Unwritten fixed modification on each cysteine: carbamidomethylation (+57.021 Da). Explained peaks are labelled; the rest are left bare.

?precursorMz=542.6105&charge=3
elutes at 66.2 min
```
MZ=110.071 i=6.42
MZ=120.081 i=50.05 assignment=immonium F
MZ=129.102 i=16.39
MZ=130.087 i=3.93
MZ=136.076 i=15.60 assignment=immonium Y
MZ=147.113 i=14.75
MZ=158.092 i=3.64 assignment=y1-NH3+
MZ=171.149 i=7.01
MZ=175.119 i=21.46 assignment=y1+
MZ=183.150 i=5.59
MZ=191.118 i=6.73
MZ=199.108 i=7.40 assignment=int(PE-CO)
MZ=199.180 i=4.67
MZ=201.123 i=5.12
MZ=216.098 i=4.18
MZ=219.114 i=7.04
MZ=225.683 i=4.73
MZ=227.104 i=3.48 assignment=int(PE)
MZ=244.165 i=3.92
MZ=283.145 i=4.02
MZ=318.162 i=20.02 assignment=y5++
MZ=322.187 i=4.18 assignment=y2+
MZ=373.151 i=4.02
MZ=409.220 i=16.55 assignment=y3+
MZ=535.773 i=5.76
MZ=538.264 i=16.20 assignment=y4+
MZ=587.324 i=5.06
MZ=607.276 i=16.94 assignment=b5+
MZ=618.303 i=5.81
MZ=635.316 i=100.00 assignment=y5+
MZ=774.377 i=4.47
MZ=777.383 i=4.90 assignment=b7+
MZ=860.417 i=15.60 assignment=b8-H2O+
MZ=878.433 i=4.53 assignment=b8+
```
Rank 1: KAEDYIGTIPESFR (prob. 0.99)
Elemental formula: C73H112N18O24
Monoisotopic mass: 1624.8097 Da
Error: -0.0 ppm
Matched intensity: 72%
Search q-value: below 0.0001
Protein match: PROP1-like PPR domain-containing protein (LOC778342, A0A3Q7J6U5)
Organism: Solanum lycopersicum
Observed mass: 1624.810 Da
Order taken from the database: K1-Y5, I6-G7

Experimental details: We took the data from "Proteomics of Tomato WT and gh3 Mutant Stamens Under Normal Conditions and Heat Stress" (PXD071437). Organism(s): Solanum lycopersicum. Stamens ground, lysed in SDT buffer, FASP tryptic digestion, nano-UPLC coupled to Q Exactive Plus orbitrap mass spectrometer. Sample details: strain: Micro-Tom; material: stamens from 10 mm floral buds. For digestion, trypsin was used.